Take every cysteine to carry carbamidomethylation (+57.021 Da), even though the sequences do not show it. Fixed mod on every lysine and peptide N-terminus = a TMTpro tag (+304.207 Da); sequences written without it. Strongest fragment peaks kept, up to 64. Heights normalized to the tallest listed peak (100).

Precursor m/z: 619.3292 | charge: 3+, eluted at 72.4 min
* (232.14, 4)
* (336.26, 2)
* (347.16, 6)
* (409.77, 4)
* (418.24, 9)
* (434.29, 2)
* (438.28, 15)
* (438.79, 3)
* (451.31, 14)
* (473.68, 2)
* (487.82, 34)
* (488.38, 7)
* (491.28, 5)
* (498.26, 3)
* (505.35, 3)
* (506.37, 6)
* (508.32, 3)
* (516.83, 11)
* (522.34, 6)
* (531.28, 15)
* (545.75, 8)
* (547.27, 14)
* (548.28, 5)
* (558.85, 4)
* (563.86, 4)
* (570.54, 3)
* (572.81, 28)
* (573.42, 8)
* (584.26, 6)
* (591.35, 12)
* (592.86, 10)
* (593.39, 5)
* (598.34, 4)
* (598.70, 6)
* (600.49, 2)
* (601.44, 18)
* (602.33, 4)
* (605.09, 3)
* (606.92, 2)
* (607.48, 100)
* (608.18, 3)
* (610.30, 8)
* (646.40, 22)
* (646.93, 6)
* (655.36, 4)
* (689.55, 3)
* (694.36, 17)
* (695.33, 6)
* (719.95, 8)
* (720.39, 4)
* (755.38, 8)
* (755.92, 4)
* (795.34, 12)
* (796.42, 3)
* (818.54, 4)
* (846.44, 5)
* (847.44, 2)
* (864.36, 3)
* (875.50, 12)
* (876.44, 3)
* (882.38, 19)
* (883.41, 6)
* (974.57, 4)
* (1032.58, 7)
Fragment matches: {"232.14": "y2", "347.16": "y3", "547.27": "y5", "694.36": "y6", "795.34": "y7", "882.38": "y8", "491.28": "y9²⁺", "584.26": "y11²⁺", "689.55": "b4", "818.54": "b5", "875.50": "b6", "438.28": "b6²⁺", "974.57": "b7", "487.82": "b7²⁺", "531.28": "b8²⁺", "655.36": "b10²⁺", "755.38": "b12²⁺", "572.81": "b9-H2O²⁺", "646.40": "b10-H2O²⁺", "418.24": "y4 or b1", "548.28": "y5 iso1", "695.33": "y6 iso1", "796.42": "y7 iso1", "876.44": "b6 iso1", "883.41": "y8 iso1"}
Shortlist:
  LVTAEGVSTFEADGR (99%)
Mods: only the fixed ones
Chemical formula: C74[13C]7H131N19[15N]2O28
Precursor mass error: +0.5 ppm
Backbone bonds with an ion: 9 of 14
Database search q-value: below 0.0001

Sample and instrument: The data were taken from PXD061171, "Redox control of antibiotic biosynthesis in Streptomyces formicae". The sample is from Streptomyces formicae. The sample: material: whole-cell biomass; medium: SFM agar; time: 5 days growth. Digestion enzyme: trypsin. The fragmentation method was CID, and the measurements were made on Orbitrap Eclipse. Fragment tolerance: 0.5 m/z.